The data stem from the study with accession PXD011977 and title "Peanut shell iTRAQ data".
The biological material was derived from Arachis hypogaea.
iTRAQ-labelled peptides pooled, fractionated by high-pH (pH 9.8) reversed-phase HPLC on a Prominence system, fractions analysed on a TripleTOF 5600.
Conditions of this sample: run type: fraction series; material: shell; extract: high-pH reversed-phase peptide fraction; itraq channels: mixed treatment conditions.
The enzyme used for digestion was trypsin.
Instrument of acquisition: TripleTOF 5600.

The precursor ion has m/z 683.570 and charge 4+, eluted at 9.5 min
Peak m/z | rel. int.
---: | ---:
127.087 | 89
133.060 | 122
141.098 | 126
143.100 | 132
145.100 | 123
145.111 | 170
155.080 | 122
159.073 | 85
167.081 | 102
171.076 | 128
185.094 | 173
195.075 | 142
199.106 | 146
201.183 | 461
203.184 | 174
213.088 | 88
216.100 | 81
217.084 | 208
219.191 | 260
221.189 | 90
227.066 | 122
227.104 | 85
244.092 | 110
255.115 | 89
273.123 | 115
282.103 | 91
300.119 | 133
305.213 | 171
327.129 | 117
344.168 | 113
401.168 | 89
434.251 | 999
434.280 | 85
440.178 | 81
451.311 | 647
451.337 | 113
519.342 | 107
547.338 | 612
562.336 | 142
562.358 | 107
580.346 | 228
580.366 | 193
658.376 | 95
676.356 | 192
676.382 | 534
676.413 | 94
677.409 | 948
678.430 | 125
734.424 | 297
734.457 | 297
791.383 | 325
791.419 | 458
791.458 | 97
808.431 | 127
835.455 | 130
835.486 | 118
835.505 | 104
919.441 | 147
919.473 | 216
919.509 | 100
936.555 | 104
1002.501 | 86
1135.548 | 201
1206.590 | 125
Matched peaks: 451.31 is y1 +K[iTRAQ8plex], 580.37 is y2 +E, 677.41 is y3 +P, 734.42 is y4 +G, 835.49 is y5 +T, 936.56 is y6 +T, 434.25 is b1 +[iTRAQ8plex]-E, 547.34 is b2 +L, 676.38 is b3 +E, 791.42 is b4 +D, 919.47 is b5 +Q, 1135.55 is b7 +TD, 1206.59 is b8 +A, 434.28 is y1-NH3, 562.36 is y2-H2O, 919.51 is y6-NH3, 658.38 is b3-H2O, 1002.50 is b6-H2O, 519.34 is a2, 127.09 is internal GP-CO, 155.08 is internal GP, 199.11 is internal PE-CO, 216.10 is internal NT, 217.08 is internal TD, 227.10 is internal PE, 244.09 is internal DQ, 255.12 is internal GNT-H2O, 273.12 is internal GNT, 305.21 is cleaved tag
Top hit: [iTRAQ8plex]-ELEDQTDAGNTTSETTGPEK[iTRAQ8plex], probability 99%
Intensity explained: 58%
Protein match: Uncharacterized protein (Ahy_A10g047953, A0A445B3X4)
Position in protein: 261-280
Taxon: Arachis hypogaea